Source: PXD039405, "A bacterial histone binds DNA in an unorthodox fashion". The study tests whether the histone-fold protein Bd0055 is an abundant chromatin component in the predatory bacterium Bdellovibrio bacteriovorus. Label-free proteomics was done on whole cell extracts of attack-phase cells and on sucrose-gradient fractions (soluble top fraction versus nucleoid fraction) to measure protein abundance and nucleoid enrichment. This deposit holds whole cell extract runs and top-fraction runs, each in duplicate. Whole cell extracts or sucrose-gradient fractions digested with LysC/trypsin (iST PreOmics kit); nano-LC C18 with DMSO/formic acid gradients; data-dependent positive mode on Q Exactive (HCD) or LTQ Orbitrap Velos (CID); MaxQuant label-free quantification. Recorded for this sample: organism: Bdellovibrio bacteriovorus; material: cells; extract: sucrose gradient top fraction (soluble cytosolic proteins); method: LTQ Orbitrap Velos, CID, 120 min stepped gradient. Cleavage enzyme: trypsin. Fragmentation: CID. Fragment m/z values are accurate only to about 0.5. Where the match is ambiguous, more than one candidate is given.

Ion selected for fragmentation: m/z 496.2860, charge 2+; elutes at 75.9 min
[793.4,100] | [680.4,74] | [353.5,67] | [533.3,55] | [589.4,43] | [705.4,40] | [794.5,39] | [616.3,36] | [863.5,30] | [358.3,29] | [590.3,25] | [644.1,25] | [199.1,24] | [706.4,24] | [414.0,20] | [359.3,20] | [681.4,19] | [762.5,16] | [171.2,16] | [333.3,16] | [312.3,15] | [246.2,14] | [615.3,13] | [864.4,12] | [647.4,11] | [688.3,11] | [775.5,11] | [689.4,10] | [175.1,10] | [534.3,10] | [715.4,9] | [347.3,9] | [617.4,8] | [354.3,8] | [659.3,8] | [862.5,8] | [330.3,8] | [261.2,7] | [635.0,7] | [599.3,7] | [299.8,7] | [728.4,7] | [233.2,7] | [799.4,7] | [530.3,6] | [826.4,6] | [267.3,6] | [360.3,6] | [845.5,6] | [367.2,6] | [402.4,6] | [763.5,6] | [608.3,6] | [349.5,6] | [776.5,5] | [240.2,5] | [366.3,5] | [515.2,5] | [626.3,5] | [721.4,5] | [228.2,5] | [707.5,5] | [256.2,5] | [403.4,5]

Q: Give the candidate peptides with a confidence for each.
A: VVIFAEGTR
Probability correct: 0.98

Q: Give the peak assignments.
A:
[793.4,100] y7 | [680.4,74] y6 | [353.5,67] ? | [533.3,55] y5 | [589.4,43] ? | [705.4,40] ? | [794.5,39] y7 iso1 | [616.3,36] ? | [863.5,30] ? | [358.3,29] ? | [590.3,25] ? | [644.1,25] ? | [199.1,24] b2 | [706.4,24] ? | [414.0,20] ? | [359.3,20] ? | [681.4,19] y6 iso1 | [762.5,16] ? | [171.2,16] a2 | [333.3,16] y3 | [312.3,15] b3 | [246.2,14] ? | [615.3,13] ? | [864.4,12] ? | [647.4,11] ? | [688.3,11] ? | [775.5,11] ? | [689.4,10] ? | [175.1,10] y1 | [534.3,10] y5 iso1 | [715.4,9] ? | [347.3,9] ? | [617.4,8] ? | [354.3,8] ? | [659.3,8] b6 | [862.5,8] ? | [330.3,8] ? | [261.2,7] ? | [635.0,7] ? | [599.3,7] ? | [299.8,7] ? | [728.4,7] ? | [233.2,7] ? | [799.4,7] b8-H2O | [530.3,6] b5 | [826.4,6] ? | [267.3,6] y5(2+) | [360.3,6] ? | [845.5,6] ? | [367.2,6] ? | [402.4,6] ? | [763.5,6] ? | [608.3,6] ? | [349.5,6] ? | [776.5,5] ? | [240.2,5] ? | [366.3,5] ? | [515.2,5] ? | [626.3,5] ? | [721.4,5] ? | [228.2,5] ? | [707.5,5] ? | [256.2,5] ? | [403.4,5] ?